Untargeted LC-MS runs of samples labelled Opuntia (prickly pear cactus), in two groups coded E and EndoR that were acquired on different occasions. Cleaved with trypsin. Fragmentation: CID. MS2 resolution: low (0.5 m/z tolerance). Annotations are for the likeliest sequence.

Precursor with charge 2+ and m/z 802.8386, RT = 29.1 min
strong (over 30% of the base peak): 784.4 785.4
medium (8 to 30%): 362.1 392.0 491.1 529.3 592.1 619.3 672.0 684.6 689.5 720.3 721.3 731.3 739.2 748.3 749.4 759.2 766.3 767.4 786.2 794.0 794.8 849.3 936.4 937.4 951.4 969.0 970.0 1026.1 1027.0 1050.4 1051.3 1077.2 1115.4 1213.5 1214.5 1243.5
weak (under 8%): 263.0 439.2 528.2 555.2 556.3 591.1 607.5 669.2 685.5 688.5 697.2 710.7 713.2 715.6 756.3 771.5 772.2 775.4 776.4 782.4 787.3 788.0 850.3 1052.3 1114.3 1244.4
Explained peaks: 362.1 y3, 491.1 y4, 619.3 y5, 720.3 y6, 849.3 y7, 936.4 y8, 1050.4 y9, 1213.5 y10, 263.0 b2, 392.0 b3, 555.2 b4, 669.2 b5, 756.3 b6, 1114.3 b9, 1243.5 b10, 739.2 b6-NH3, 794.0 prec-H2O²⁺, 721.3 y6 M+1, 850.3 y7 M+1, 937.4 y8 M+1, 1051.3 y9 M+1, 1214.5 y10 M+1, 1244.4 b10 M+1
Rank 1: DFEYNSETQESQK [near certain]
Modified residues: none; Formula: C67H97N17O29; Calculated mass: 1603.6638 Da; Backbone bonds with an ion: 9 of 12; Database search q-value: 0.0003